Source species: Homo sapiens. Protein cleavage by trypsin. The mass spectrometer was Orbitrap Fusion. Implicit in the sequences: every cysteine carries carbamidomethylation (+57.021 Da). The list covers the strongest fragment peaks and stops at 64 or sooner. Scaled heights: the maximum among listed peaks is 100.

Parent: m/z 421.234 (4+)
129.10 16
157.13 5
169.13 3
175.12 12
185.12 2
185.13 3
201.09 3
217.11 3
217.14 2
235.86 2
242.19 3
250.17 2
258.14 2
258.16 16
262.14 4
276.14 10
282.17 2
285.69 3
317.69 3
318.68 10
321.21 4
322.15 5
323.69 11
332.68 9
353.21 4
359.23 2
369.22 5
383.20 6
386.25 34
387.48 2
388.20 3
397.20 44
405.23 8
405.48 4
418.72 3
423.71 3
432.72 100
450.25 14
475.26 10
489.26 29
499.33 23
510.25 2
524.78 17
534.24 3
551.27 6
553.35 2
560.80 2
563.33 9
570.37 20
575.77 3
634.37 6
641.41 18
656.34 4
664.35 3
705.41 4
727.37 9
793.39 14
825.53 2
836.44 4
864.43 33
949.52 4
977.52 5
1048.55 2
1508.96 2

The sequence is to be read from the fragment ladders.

Precursor record: m/z 421.234 | charge 4+ | neutral mass 1680.907 Da.

In the y series, reading runs from the C-terminus and begins at water plus a proton (19.018):
y1 175.12: +156.10 = R
y2 322.15: +147.03 = M(+15.99)
y3 450.25: +128.10 = K
y4 563.33: +113.08 = L/I
y5 634.37: +71.04 = A
y6 705.41: +71.04 = A
From the end of the y ladder to the whole peptide (MH+): 976.50 = an unread stretch

b ions read from the N-terminal end; the starting point is a proton (1.007):
b ion 551.27: +550.26 = an unread stretch
b ion 664.35: +113.08 = L/I
b ion 793.39: +129.04 = E
b ion 864.43: +71.04 = A
b ion 977.52: +113.09 = L/I
b ion 1048.55: +71.03 = A

These steps get as far as (550.26 Da)LEALAALKM[Oxidation]R, leaving the gaps open. Read L as L or I.

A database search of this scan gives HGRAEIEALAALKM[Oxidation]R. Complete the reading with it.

550.26: HGRAE, 550.261 by calculation
Whole peptide: calculated 1680.909 Da, measured 1680.907.

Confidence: 99%
Labelled peaks: 157.13 AL-CO internal; 175.12 y1; 185.13 AL internal; 201.09 AE internal; 217.11 y3-NH3²⁺; 242.19 LK internal; 250.17 y4-CH4SO²⁺; 258.16 y2-CH4SO; 276.14 b5²⁺; 282.17 y4²⁺; 285.69 y5-CH4SO²⁺; 317.69 y5²⁺; 321.21 y6-CH4SO²⁺; 322.15 y2; 332.68 b6²⁺; 353.21 y6²⁺; 386.25 y3-CH4SO; 388.20 b7-H2O²⁺; 397.20 b7²⁺; 405.23 parent-CH4SO⁴⁺; 405.48 parent-CH4SO⁴⁺+i; 423.71 b8-H2O²⁺; 432.72 b8²⁺; 450.25 y3; 489.26 b9²⁺; 499.33 y4-CH4SO; 524.78 b10²⁺; 534.24 b5-NH3; 551.27 b5; 563.33 y4; 570.37 y5-CH4SO; 634.37 y5; 641.41 y6-CH4SO; 664.35 b6; 705.41 y6; 793.39 b7; 825.53 y8-CH4SO; 836.44 a8; 864.43 b8; 949.52 a9; 977.52 b9; 1048.55 b10